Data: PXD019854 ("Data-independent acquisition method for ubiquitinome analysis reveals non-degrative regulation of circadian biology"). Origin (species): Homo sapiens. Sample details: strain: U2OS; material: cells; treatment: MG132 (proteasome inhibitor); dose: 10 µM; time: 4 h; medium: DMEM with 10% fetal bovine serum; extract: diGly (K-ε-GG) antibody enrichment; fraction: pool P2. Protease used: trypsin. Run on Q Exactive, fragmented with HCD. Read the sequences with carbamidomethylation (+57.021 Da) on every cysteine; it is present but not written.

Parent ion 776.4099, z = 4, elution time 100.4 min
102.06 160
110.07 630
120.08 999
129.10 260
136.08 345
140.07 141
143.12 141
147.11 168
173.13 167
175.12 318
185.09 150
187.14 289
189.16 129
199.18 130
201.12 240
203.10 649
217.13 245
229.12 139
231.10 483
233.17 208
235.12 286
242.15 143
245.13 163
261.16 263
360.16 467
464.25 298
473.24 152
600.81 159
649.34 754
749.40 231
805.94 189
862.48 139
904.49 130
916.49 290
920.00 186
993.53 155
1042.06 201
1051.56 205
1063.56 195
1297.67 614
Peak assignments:
* 175.12 = y1 +R
* 916.49 = y8
* 1063.56 = y9 +F
* 600.81 = y10 2+ +H
* 1297.67 = y11 +P
* 649.34 = y11 2+
* 749.40 = y13 2+ +SL
* 805.94 = y14 2+ +L
* 862.48 = y15 2+ +L
* 920.00 = y16 2+ +D
* 993.53 = y17 2+ +F
* 1042.06 = y18 2+ +P
* 231.10 = b2 +TE
* 203.10 = a2
* 173.13 = int. LS-CO
* 201.12 = int. LS
* 217.13 = int. FP-CO
* 229.12 = int. DL
* 235.12 = int. PH
* 242.15 = int. QI
* 245.13 = int. FP
* 360.16 = int. PFD
* 473.24 = int. PFDL
* 102.06 = immonium E
* 110.07 = immonium H
* 120.08 = immonium F
Leading candidate: TEEAK[GG]LSFPFDLLSLPHFSGEQIVQR (90%)
Formula: C141H216N36O43
Backbone bonds with an ion: 12 of 25
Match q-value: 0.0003
Taxon: Homo sapiens
Residues the ladder does not order: T1-E2, E3-F8, S14-L15, S19-Q25